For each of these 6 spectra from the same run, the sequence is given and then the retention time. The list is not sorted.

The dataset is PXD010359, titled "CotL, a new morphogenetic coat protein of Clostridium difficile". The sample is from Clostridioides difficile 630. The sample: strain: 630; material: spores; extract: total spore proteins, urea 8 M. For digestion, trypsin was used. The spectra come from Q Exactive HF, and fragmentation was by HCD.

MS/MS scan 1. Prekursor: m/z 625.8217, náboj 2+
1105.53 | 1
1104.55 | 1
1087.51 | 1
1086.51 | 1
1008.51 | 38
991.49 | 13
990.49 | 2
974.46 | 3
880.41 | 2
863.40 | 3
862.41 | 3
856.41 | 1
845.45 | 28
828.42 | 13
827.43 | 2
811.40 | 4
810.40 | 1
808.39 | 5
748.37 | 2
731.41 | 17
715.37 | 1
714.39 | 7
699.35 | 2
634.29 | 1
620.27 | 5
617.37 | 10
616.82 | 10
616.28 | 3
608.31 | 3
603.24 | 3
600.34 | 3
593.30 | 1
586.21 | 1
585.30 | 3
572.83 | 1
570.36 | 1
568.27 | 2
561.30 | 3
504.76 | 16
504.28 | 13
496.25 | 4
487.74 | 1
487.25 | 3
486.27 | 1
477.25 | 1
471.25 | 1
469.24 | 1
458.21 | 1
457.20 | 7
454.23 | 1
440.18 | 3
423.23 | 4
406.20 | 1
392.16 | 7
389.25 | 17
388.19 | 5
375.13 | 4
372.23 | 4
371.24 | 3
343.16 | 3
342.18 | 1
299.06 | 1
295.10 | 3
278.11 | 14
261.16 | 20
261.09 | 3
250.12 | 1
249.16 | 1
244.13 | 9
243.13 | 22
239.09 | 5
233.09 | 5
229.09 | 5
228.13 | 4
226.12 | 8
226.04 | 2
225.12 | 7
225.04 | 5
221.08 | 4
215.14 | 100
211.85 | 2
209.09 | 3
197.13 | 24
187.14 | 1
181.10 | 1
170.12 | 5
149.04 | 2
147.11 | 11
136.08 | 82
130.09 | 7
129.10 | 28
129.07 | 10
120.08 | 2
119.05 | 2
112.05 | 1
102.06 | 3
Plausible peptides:
* EIYNNLDKNK (prob. 0.99)
Fragment assignments:
a1 102.06
y1-H2O 129.10
y1-NH3 130.09
imm. Y 136.08
y1 147.11
a2 215.14
b2-H2O 225.12
int(NL) 228.13
int(NN) 229.09
b2 243.13
y2-NH3 244.13
int(YN-CO) 250.12
y2 261.16
int(YN) 278.11
int(NNL) 342.18
int(NLD) 343.16
y3-H2O 371.24
y3-NH3 372.23
b3-H2O 388.19
y3 389.25
int(YNN) 392.16
b3 406.20
y7++ 423.23
int(NNLD) 457.20
int(NLDK) 471.25
y4-H2O 486.27
y4-NH3 487.25
y8-NH3++ 496.25
y4 504.28
y8++ 504.76
y9++ 561.30
y5-NH3 600.34
b5-H2O 616.28
precursor-H2O++ 616.82
y5 617.37
b5 634.29
y6 731.41
y7-NH3 828.42
y7 845.45
b7 862.41
b8 990.49
y8-NH3 991.49
y8 1008.51
b9-H2O 1086.51
b9-NH3 1087.51
b9 1104.55
tR = 22.7 min

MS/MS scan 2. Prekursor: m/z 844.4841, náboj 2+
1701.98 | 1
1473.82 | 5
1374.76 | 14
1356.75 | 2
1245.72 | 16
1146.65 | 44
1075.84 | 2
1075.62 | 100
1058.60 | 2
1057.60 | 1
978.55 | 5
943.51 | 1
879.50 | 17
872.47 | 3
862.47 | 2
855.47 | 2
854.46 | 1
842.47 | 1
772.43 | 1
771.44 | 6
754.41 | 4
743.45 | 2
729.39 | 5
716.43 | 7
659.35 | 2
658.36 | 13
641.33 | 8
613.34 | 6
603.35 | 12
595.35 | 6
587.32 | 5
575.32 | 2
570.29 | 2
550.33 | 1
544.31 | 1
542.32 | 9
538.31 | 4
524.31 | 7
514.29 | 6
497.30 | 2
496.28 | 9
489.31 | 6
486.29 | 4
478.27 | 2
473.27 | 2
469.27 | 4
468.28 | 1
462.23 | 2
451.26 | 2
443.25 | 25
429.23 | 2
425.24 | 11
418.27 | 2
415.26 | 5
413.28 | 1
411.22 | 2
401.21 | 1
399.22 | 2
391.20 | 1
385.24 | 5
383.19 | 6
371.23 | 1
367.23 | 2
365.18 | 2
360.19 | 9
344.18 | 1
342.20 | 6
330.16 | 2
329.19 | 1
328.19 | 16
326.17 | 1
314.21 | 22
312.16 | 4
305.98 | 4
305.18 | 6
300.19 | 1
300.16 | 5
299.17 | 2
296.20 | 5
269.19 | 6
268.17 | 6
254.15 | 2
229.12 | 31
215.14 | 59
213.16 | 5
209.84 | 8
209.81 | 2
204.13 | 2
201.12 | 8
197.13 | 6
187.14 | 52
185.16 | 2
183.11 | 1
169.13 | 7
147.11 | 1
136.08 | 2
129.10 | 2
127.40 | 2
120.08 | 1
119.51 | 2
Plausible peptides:
* TLVEVAPVYLNALTGK (prob. 0.99)
Fragment assignments:
y1-H2O 129.10
imm. Y 136.08
y1 147.11
int(LV-CO) 185.16
a2 187.14
b2-H2O 197.13
int(VE-CO) 201.12
y2 204.13
int(LV) 213.16
b2 215.14
int(VE) 229.12
int(VAP) 268.17
b3-H2O 296.20
int(LNA) 299.17
int(EVA) 300.16
y3 305.18
b3 314.21
int(VEV) 328.19
int(LVE) 342.20
int(PVY) 360.19
int(VAPV) 367.23
int(YLN) 391.20
int(VEVA) 399.22
a4 415.26
y4 418.27
b4-H2O 425.24
b4 443.25
int(YLNA) 462.23
int(PVYL) 473.27
y5 489.31
b5-H2O 524.31
y10++ 538.31
b5 542.32
int(PVYLN) 587.32
b6-H2O 595.35
y6 603.35
y7 716.43
y8-NH3 862.47
y8 879.50
y9 978.55
y10-H2O 1057.60
y10-NH3 1058.60
y10 1075.62
y11 1146.65
y12 1245.72
y13-H2O 1356.75
y13 1374.76
y14 1473.82
tR = 92.9 min

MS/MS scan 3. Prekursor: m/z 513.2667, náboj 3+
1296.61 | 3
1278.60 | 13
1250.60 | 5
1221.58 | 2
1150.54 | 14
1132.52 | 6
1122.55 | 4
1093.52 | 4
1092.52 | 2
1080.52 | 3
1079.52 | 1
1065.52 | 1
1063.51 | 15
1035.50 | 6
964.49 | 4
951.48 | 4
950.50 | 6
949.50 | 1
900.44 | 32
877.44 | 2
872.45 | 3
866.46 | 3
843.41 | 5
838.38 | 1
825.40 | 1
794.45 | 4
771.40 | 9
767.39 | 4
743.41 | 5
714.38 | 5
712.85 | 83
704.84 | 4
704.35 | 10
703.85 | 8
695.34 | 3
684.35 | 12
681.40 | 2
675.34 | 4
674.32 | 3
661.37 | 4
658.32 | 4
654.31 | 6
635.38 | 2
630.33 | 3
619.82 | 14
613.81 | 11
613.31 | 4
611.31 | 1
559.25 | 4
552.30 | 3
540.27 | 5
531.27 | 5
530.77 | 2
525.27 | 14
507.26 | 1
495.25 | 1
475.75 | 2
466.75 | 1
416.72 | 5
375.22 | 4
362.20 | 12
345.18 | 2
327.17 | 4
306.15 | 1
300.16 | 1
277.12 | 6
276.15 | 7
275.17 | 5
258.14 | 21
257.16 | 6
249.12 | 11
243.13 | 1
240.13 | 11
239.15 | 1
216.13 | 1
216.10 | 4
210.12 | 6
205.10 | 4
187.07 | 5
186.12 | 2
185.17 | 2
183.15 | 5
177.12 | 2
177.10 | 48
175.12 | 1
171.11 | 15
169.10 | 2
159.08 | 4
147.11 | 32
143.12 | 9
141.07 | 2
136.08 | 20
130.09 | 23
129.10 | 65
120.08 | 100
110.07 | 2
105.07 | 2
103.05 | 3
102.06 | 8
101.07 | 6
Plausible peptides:
* IGETDRVLEYSQK (prob. 0.99)
Fragment assignments:
imm. Q 101.07
imm. E 102.06
y1-H2O 129.10
y1-NH3 130.09
imm. Y 136.08
a2 143.12
y1 147.11
b2 171.11
y2-H2O 257.16
y2-NH3 258.14
y2 275.17
b3 300.16
y3-NH3 345.18
y3 362.20
y4-H2O 507.26
y4 525.27
y10-NH3++ 611.31
y10++ 619.82
y5 654.31
y11-H2O++ 675.34
y11++ 684.35
y12-H2O++ 703.85
y12-NH3++ 704.35
y12++ 712.85
a7 743.41
y6 767.39
b7 771.40
y7 866.46
tR = 38.3 min

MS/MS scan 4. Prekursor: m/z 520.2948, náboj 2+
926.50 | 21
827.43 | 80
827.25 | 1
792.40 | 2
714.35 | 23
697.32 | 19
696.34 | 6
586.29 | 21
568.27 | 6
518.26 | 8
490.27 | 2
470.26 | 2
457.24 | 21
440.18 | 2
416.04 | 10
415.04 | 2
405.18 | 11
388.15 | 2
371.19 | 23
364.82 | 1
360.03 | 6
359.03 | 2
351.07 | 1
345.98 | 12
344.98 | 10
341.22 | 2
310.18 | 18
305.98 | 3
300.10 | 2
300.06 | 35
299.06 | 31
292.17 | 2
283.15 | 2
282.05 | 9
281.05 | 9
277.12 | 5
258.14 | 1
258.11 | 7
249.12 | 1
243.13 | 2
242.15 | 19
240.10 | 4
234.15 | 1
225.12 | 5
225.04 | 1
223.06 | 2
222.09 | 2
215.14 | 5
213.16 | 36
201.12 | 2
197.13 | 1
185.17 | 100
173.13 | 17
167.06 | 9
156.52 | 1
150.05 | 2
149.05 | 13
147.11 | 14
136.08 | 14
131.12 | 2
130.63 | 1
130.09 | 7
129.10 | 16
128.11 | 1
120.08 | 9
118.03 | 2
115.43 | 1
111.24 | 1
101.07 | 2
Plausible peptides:
* IVIQEFYK (prob. 0.99)
Fragment assignments:
imm. Q 101.07
imm. F 120.08
y1-H2O 129.10
y1-NH3 130.09
imm. Y 136.08
y1 147.11
a2 185.17
b2 213.16
int(QE-H2O) 240.10
int(IQ) 242.15
int(EF-CO) 249.12
int(QE) 258.11
int(EF) 277.12
y2-H2O 292.17
y2 310.18
int(VIQ) 341.22
int(IQE) 371.19
int(QEF) 405.18
int(EFY) 440.18
y3 457.24
int(VIQE) 470.26
int(IQEF) 518.26
y4 586.29
y5-H2O 696.34
y5-NH3 697.32
y5 714.35
y6 827.43
y7 926.50
tR = 61.1 min

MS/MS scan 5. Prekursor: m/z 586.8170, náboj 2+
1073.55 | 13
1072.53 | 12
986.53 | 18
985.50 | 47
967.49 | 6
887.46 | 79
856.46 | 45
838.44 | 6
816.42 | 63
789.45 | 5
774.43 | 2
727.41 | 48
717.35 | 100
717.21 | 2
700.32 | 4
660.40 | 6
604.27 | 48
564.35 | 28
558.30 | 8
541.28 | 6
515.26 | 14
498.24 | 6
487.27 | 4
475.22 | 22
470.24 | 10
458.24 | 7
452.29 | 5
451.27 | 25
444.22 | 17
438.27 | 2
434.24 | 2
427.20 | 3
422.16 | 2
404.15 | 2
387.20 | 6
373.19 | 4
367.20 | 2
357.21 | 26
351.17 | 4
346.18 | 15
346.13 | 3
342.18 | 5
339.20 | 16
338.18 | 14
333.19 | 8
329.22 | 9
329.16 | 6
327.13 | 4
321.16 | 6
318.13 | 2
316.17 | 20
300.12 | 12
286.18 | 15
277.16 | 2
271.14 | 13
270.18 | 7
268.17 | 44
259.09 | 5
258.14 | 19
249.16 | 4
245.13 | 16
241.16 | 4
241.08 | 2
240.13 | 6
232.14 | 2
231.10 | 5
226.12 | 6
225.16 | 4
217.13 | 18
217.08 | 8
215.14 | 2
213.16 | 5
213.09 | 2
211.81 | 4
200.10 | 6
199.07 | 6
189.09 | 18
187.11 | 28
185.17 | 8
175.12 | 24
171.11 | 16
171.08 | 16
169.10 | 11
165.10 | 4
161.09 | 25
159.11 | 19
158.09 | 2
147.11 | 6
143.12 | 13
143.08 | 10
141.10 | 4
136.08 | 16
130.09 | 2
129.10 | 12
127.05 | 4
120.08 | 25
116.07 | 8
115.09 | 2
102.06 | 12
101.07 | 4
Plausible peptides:
* VSVAVLEENGR (prob. 0.99)
Fragment assignments:
imm. E 102.06
int(VA-CO) 143.12
y1-NH3 158.09
a2 159.11
b2-H2O 169.10
int(VA) 171.11
y1 175.12
int(VL-CO) 185.17
b2 187.11
int(VL) 213.16
int(EE-CO) 231.10
y2 232.14
int(SVA-H2O) 240.13
int(EE-H2O) 241.08
int(SVA) 258.14
int(EE) 259.09
b3-H2O 268.17
int(VAV) 270.18
b3 286.18
y3-NH3 329.16
a4 329.22
b4-H2O 339.20
y3 346.18
b4 357.21
b5-H2O 438.27
y4 475.22
y5 604.27
y6-NH3 700.32
y6 717.35
y7 816.42
y8 887.46
y9 986.53
y10 1073.55
tR = 47.8 min

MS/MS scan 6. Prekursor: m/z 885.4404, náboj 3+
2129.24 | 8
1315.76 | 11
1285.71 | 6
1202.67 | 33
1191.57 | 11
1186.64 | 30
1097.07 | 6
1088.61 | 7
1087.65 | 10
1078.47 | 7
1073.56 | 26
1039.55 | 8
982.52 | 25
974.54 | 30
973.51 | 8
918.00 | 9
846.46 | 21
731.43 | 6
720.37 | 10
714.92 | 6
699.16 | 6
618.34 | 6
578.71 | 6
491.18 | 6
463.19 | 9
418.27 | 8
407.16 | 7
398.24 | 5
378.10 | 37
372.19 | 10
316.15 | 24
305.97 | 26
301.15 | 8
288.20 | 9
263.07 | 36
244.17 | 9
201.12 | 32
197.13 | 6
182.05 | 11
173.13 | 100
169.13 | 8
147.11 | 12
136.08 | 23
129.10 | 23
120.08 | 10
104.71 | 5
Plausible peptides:
* SIDM[Oxidation]DIENYELIDIKDLAEASLK (prob. 0.99)
Fragment assignments:
y1-H2O 129.10
imm. Y 136.08
y1 147.11
a2 173.13
b2 201.12
int(DM[Oxidation]) 263.07
b3 316.15
int(DM[Oxidation]D) 378.10
int(ENY) 407.16
y4 418.27
b4 463.19
y6 618.34
y13++ 714.92
y7 731.43
y8 846.46
y16++ 918.00
y17-H2O++ 973.51
y9 974.54
y17++ 982.52
y10 1087.65
y11 1202.67
y12 1315.76
tR = 98.4 min